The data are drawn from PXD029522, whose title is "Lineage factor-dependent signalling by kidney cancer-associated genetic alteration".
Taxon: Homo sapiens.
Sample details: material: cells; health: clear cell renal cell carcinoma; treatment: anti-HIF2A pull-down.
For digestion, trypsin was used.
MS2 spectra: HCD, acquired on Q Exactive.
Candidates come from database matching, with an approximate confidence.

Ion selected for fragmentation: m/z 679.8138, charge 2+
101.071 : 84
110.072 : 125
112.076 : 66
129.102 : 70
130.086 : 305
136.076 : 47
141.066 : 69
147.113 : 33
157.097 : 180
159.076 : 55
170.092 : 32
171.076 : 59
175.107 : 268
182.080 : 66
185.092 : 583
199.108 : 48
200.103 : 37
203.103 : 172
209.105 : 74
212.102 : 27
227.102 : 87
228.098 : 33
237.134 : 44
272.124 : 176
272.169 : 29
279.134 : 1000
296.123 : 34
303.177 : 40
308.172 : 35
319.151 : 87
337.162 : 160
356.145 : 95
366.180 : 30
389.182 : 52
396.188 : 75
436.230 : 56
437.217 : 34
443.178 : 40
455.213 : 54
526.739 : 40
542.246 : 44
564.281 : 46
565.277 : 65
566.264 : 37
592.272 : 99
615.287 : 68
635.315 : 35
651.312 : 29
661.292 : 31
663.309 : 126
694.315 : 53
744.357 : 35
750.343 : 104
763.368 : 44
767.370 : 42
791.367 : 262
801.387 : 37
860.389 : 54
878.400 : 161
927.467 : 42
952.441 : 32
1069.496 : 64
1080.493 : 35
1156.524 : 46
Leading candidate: TTSPEEVHAQPY
Match confidence: 99%
Molecular formula: C59H87N15O22 | Calculated mass: 1357.6150 Da | Precursor mass error: -1.4 ppm | Taxon: Homo sapiens | Neutral mass: 1357.613 Da | Specificity: one end was not made by the enzyme
Peak assignments:
- 182.08: y1 +Y
- 279.13: y2 +P
- 615.29: y5 +HAQ
- 1069.50: y9
- 1156.52: y10 +S
- 203.10: b2 +TT
- 952.44: b9
- 1080.49: b10 +Q
- 389.18: y3-18
- 526.74: y9-17^2
- 185.09: b2-18
- 272.12: b3-18
- 175.11: a2
- 199.11: int PE-28
- 200.10: int AQ
- 209.11: int HA
- 227.10: int PE
- 237.13: int VH
- 308.17: int VHA
- 337.16: int HAQ
- 356.15: int PEE
- 366.18: int EVH
- 436.23: int VHAQ
- 437.22: int EVHA
- 443.18: int SPEE
- 455.21: int PEEV
- 592.27: int PEEVH
- 663.31: int PEEVHA
- 101.07: immonium Q
- 110.07: immonium H
- 136.08: immonium Y